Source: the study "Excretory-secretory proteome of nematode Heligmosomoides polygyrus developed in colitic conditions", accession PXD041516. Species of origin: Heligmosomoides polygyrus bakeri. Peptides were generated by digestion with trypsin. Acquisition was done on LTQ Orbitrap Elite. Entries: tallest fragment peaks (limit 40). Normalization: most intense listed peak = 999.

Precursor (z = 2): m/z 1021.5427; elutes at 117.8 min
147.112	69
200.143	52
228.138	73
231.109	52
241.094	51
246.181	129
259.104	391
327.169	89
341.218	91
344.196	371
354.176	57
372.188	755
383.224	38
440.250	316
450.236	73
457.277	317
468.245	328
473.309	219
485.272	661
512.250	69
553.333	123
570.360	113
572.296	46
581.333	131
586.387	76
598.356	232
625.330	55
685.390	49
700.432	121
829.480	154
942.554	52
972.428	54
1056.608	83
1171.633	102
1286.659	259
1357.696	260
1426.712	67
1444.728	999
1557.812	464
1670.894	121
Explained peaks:
ion	m/z
y1 +K	147.112
y2 +V	246.181
y4 +QV	473.309
y5 +I	586.387
y6 +N	700.432
y7 +E	829.480
y8 +I	942.554
y9 +N	1056.608
y10 +D	1171.633
y11 +D	1286.659
y12 +A	1357.696
y13 +S	1444.728
y14 +I	1557.812
y15 +L	1670.894
b3 +GSN	259.104
b4 +L	372.188
b5 +L	485.272
b6 +I	598.356
b7 +S	685.390
y13-H2O	1426.712
b3-H2O	241.094
b4-H2O	354.176
b5-NH3	468.245
b6-NH3	581.333
a3	231.109
a4	344.196
a5	457.277
a6	570.360
int(NLL)	341.218
Best match: GSNLLISADDNIENIQVVK 99%
Modified residues: none
Molecular formula: C87H148N24O32
Monoisotopic mass: 2041.0691 Da
Matched intensity: 87%
Bonds covered: 15 of 18
Precursor neutral mass: 2041.071 Da